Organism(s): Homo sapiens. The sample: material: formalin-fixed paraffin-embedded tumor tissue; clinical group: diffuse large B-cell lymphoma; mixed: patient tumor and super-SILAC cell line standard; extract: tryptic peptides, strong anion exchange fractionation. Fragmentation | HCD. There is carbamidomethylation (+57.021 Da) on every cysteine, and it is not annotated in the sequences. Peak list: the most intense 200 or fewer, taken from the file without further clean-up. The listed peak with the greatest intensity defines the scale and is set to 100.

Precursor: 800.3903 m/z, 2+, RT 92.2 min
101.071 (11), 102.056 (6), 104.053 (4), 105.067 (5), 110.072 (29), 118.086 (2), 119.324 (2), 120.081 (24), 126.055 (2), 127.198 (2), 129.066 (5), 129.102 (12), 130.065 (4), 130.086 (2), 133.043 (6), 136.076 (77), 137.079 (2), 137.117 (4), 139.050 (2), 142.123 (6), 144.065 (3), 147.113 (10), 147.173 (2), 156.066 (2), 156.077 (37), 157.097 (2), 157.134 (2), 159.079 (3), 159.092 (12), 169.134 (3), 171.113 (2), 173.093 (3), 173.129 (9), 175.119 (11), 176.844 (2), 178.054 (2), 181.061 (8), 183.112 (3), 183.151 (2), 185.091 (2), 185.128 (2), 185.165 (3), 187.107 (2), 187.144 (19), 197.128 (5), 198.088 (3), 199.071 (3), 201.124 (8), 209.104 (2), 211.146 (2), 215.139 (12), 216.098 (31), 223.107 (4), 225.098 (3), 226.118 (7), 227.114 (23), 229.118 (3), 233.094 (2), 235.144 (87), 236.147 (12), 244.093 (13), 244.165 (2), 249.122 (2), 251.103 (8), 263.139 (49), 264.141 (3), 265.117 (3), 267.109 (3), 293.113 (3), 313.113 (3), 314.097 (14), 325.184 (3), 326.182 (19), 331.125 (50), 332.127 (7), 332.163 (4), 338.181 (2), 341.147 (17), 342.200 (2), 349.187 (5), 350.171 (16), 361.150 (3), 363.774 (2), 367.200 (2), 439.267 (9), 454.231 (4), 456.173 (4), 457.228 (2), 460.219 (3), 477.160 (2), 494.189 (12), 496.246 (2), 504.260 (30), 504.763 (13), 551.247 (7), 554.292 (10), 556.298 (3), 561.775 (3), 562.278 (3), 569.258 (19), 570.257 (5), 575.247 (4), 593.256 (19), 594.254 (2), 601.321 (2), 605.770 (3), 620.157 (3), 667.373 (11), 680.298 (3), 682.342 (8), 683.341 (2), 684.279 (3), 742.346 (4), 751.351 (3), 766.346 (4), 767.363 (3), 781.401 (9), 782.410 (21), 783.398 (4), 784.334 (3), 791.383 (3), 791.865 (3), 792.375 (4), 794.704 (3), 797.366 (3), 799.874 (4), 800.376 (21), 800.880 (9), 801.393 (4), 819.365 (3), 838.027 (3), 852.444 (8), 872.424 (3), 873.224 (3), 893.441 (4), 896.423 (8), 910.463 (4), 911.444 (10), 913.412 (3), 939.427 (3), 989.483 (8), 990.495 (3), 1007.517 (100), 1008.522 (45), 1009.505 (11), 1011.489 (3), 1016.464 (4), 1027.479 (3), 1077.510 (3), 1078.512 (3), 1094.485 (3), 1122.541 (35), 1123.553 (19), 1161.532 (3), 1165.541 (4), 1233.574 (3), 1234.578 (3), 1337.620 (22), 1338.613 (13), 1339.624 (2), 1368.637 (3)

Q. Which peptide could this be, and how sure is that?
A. VYSQDPQDLDIVAH
Reliability: high

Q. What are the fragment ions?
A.
ion	m/z
Q immonium	101.071
H immonium	110.072
Y immonium	136.076
Y immonium M+1	137.079
y1	156.077
int VA	171.113
int SQ-H2O	198.088
int DL-CO	201.124
y2-H2O	209.104
int SQ	216.098
int YS-CO	223.107
int PQ	226.118
y2	227.114
int DL	229.118
int YS-H2O	233.094
a2	235.144
a2 M+1	236.147
int QD	244.093
int YS	251.103
b2	263.139
b2 M+1	264.141
int SQD-H2O	313.113
y3	326.182
int SQD	331.125
int SQD M+1	332.127
b3-H2O	332.163
int QDP	341.147
int LDI	342.200
b3	350.171
y4	439.267
int PQDL	454.231
int DPQD	456.173
int DLDI	457.228
b4-H2O	460.219
int YSQD	494.189
y9 2+	504.260
y9 2+ M+1	504.763
y5	554.292
y10 2+	561.775
y10 2+ M+1	562.278
int PQDLD	569.258
int PQDLD M+1	570.257
b5-H2O	575.247
b5	593.256
b5 M+1	594.254
y6	667.373
int PQDLDI	682.342
int PQDLDI M+1	683.341
y7	782.410
precursor-H2O 2+	791.383
y8-NH3	893.441
y8	910.463
y9	1007.517
y9 M+1	1008.522
y10	1122.541
y10 M+1	1123.553
y11-NH3	1233.574
y11-NH3 M+1	1234.578

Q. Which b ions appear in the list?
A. b2, b3 and b5.